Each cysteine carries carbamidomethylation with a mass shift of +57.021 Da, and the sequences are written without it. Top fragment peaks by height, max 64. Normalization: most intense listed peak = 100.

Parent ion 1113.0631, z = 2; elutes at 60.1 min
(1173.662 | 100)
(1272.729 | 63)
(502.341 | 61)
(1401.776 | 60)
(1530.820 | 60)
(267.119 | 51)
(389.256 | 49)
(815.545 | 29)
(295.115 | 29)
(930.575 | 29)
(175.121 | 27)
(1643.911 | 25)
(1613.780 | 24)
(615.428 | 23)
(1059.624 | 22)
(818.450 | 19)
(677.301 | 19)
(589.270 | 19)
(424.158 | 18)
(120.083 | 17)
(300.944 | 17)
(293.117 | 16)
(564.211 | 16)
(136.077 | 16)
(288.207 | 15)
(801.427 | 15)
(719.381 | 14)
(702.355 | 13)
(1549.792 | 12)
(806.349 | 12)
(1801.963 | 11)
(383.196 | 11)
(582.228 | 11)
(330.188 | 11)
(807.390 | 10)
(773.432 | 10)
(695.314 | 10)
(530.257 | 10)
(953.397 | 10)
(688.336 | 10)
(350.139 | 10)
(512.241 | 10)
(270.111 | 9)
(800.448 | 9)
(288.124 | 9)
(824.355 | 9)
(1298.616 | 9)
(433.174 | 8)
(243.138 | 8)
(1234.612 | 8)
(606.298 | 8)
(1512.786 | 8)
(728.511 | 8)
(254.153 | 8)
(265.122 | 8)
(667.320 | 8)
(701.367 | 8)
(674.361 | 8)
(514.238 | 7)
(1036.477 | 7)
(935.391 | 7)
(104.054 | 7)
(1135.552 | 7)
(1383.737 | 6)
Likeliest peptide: MYEGTLEEVNEDSLILTIR - 0.90
Elemental formula: C96H157N23O35S | Monoisotopic mass: 2224.0933 Da | Error: +8.2 ppm | Explained intensity: 71% | Bond coverage: 16 of 18 | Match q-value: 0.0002 | Residues the ladder does not order: M1-Y2, G4-T5
Peak annotations: M immonium 104.054; Y immonium 136.077; y1 175.121; LE internal 243.138; YE-CO internal 265.122; a2 267.119; EGT-H2O internal 270.111; EGT internal 288.124; y2 288.207; YE internal 293.117; b2 295.115; YEG internal 350.139; y3 389.256; b3 424.158; y4 502.341; b5 582.228; y5 615.428; a6 667.320; b6-H2O 677.301; b6 695.314; y6 728.511; b7-H2O 806.349; y7 815.545; b7 824.355; y8 930.575; b8-H2O 935.391; b8 953.397; y9 1059.624; y10 1173.662; y11 1272.729; y12 1401.776; y13 1530.820; y14 1643.911; y16 1801.963

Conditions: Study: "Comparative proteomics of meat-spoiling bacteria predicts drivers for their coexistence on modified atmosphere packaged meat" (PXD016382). Sample conditions: material: bacterial cells; medium: meat simulation medium; time: exponential growth phase. Protease used: trypsin. Note that the data were acquired on Q Exactive HF-X with HCD fragmentation.